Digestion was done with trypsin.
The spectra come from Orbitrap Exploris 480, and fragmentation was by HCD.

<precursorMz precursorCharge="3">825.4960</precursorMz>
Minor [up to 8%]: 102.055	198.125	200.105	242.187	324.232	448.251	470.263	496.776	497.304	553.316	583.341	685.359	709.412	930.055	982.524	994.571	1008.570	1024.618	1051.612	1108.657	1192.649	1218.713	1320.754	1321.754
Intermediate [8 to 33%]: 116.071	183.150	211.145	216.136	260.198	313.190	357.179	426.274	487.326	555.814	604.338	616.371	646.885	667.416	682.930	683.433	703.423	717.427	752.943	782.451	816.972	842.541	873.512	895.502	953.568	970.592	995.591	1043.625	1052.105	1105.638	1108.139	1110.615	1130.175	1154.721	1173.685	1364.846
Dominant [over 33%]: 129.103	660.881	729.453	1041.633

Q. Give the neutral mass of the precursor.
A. From (m/z − 1.00728) × 3 we get 2473.466 Da.

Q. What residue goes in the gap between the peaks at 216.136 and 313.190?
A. Subtraction gives 97.054, which matches the residue mass of proline (P) (97.053).

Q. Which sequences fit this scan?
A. KSPLAGLKEADPLLAQILENLKL
P(correct): 0.99

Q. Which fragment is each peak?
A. 102.055: imm E, 183.150: internal PL-CO, 198.125: b2-H2O, 200.105: internal AQ, 211.145: internal PL, 216.136: b2, 242.187: y2-H2O, 260.198: y2, 313.190: b3, 324.232: internal PLL, 357.179: internal LEN, 426.274: b4, 470.263: internal ILEN, 487.326: y4, 497.304: b5, 555.814: b11(2+), 604.338: b12(2+), 616.371: y5, 660.881: b13(2+), 667.416: b7, 682.930: y12(2+), 683.433: y12(2+)+i, 717.427: b14(2+), 729.453: y6, 752.943: b15(2+), 816.972: b16(2+), 842.541: y7, 873.512: b17(2+), 930.055: b18(2+), 953.568: y8-NH3, 970.592: y8, 994.571: b19(2+), 995.591: b10, 1024.618: y9-NH3, 1041.633: y9, 1051.612: b20(2+), 1052.105: b20(2+)+i, 1108.139: b21(2+), 1110.615: b11, 1130.175: y21(2+), 1154.721: y10, 1173.685: y22(2+), 1320.754: b13, 1321.754: b13+i, 1364.846: y12

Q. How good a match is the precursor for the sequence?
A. The calculated m/z comes out at 825.4913, for an error of +5.7 ppm.